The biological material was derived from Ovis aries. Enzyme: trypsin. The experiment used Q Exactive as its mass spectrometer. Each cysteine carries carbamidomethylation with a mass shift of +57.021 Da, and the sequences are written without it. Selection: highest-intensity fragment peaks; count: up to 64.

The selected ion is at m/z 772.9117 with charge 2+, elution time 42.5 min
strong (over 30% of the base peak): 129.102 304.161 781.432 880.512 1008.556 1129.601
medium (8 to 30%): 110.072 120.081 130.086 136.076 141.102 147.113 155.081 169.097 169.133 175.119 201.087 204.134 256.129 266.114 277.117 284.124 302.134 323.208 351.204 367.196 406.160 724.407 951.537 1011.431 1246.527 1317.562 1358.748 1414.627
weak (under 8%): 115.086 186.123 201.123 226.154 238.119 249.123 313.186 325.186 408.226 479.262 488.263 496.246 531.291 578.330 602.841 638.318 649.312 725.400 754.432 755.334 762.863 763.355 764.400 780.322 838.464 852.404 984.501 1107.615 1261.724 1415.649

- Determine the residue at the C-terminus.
  It is arginine (R).

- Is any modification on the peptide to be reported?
  Negative.

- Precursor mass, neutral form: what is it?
  It is 1543.809 Da, since (m/z − 1.00728) × 2 gives that value.

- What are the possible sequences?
  GEPGPVGAVGPAGAVGPR (99%)

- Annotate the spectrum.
  y12 = 1008.556 | y9 = 781.432 | y10 = 880.512 | y1 = 175.119 | b3 = 284.124 | y8 = 724.407 | y11 = 951.537 | PG internal = 155.081 | y16 = 1358.748 | b3-H2O = 266.114 | PGPV internal = 351.204 | a3 = 256.129 | PA-CO internal = 141.102 | PA internal = 169.097 | PGPVG internal = 408.226 | PVGA internal = 325.186 | y13 = 1107.615 | b9 = 764.400 | y14 2+ = 602.841 | PGPVGA internal = 479.262

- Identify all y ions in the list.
  y1, y8, y9, y10, y11, y12, y13, y14 and y16.

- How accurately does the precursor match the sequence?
  Taking 772.9126 as the calculated m/z, the error equals -1.2 ppm.